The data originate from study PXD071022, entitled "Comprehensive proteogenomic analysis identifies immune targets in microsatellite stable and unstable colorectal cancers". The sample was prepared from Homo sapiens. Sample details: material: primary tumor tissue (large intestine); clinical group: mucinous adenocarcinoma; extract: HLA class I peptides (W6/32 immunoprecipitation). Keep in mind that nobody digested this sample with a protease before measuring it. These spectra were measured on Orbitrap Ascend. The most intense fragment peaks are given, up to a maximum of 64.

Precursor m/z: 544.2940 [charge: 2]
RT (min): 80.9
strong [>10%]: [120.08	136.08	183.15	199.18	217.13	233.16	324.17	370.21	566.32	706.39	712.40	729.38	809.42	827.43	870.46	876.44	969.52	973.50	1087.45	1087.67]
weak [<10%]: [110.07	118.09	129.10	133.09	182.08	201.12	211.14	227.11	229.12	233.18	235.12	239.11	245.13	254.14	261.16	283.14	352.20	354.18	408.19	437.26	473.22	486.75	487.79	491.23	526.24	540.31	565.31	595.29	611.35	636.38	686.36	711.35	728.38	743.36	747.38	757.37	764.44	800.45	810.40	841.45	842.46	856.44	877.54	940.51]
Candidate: FLDTAGIHTL
How sure: almost certain
Alternatives: none close
Modified residues: none | Chemical formula: C50H78N12O15 | Monoisotopic mass: 1086.5710 Da | Bonds covered: 6 of 9 | Source protein: Sulfate transporter (SLC26A2, P50443) | Species: Homo sapiens | Measured neutral mass: 1086.573 Da
Annotated peaks: y8 at 827.43, a2 at 233.16, imm. F at 120.08, y8-H2O at 809.42, y7 at 712.40, y3 at 370.21, imm. H at 110.07, y5 at 540.31, y3-H2O at 352.20, b2 at 261.16, y9 at 940.51, y6 at 611.35